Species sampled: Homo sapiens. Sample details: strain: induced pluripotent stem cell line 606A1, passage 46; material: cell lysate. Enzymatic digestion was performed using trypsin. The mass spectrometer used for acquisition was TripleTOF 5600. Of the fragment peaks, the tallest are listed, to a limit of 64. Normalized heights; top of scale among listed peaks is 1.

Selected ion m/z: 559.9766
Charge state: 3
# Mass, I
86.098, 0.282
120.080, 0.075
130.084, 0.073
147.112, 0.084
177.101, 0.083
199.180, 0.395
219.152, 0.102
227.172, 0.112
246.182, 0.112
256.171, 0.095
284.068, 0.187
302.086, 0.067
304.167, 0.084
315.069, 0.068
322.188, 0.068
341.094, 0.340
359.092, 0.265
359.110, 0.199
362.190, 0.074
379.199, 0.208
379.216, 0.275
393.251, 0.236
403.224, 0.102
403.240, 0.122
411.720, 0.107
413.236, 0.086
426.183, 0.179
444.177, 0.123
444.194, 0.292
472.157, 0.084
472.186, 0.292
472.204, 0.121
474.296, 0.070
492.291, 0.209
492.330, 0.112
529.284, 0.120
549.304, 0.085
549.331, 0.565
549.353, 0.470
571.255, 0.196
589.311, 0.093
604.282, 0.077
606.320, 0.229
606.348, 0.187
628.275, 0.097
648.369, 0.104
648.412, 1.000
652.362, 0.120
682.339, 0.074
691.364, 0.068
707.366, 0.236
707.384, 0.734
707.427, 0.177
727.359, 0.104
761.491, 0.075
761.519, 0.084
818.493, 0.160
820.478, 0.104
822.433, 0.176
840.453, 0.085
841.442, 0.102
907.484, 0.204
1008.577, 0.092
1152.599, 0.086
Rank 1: LIADLGSTSITNLGFR
Assignment confidence: 0.99
Runners-up: none close
Monoisotopic mass: 1676.9097 Da | Matched intensity: 28% | Cleavages seen: 10 of 15 | Protein's organism: Homo sapiens | Neutral mass: 1676.908 Da
Peaks accounted for:
707.38  y6
199.18  a2
86.10  immonium L/I
379.22  y3
492.29  y4
907.48  y8
606.35  y5
652.36  b7-H2O
227.17  b2
820.48  y7
589.31  y5-NH3
413.24  b4
1152.60  y11
840.45  b9-H2O
120.08  immonium F
682.34  y13-NH3++
322.19  y2